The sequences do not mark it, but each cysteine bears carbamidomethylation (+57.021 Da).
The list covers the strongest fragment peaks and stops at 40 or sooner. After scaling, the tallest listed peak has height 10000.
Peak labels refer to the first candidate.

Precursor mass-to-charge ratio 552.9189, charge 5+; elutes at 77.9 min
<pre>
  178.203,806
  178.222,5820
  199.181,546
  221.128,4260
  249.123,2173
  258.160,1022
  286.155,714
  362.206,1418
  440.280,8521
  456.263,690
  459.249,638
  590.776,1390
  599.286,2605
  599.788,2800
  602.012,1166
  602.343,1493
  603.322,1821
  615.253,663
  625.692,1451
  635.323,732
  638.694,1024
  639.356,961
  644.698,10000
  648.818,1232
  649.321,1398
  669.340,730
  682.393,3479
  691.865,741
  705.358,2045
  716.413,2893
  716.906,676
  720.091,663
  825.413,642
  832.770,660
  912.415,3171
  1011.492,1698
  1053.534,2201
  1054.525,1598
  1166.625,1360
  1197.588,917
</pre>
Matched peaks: y8 2+ 440.280, y13 2+ 716.906, y16 3+ 602.012, y17 3+ 625.692, y18 3+ 644.698, y19 3+ 682.393, y20 3+ 720.091, b3 456.263, b4 603.322, b5 716.413, y16 3+ isotope 602.343
Suggested sequence: K(gg)NVFIIGATNRPDIIDPAILRPGR
ID confidence: probable
PTMs: a diglycine remnant of ubiquitin on K1
Chemical formula: C123H206N38O34
Calculated mass: 2759.5559 Da
Mass error: +0.8 ppm
Matched intensity: 42%
Protein's organism: Homo sapiens
Observed mass: 2759.558 Da

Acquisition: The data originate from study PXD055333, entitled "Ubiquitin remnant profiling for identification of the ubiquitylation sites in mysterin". Organism of origin: Homo sapiens. Sample conditions: strain: HEK293T; material: cells; genotype: mysterin RZ finger mutant (H4509A) overexpression; extract: K-ε-GG ubiquitin remnant peptide enrichment. The protein sample was treated with trypsin for digestion. MS/MS on Orbitrap Fusion Lumos, fragmentation by HCD.